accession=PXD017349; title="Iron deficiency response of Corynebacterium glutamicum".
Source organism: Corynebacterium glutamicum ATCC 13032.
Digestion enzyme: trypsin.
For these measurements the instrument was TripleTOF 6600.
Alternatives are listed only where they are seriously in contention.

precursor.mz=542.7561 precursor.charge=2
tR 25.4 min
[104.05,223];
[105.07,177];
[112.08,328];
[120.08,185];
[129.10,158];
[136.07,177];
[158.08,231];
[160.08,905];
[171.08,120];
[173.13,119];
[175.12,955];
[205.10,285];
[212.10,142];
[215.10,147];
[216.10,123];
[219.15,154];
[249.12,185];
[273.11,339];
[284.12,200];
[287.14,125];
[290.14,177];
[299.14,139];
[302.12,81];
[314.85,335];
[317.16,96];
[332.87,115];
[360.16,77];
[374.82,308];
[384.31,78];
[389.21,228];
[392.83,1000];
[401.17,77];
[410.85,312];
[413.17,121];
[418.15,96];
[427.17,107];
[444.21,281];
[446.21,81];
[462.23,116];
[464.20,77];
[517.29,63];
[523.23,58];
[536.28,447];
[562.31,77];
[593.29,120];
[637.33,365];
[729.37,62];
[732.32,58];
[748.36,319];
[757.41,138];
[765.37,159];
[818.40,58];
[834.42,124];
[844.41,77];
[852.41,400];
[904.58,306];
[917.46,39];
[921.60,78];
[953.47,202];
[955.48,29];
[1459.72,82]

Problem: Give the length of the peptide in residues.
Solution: Residues: 9.

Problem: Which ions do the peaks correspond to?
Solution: 175.12 (y1 +R), 290.14 (y2 +D), 389.21 (y3 +V), 536.28 (y4 +F), 637.33 (y5 +T), 765.37 (y6 +Q), 852.41 (y7 +S), 953.47 (y8 +T), 273.11 (y2-17), 748.36 (y6-17), 834.42 (y7-18), 302.12 (b3-18), 205.10 (a2), 104.05 (imm M), 120.08 (imm F)

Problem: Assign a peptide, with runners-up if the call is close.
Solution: MTSQTFVDR (confident)

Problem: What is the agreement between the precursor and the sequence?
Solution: From the calculated m/z, 542.7582, an error of -3.9 ppm follows.

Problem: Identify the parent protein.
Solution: Protein PS1 (csp1, P0C1D6), residues 340 to 348 (shared; other genes: 1).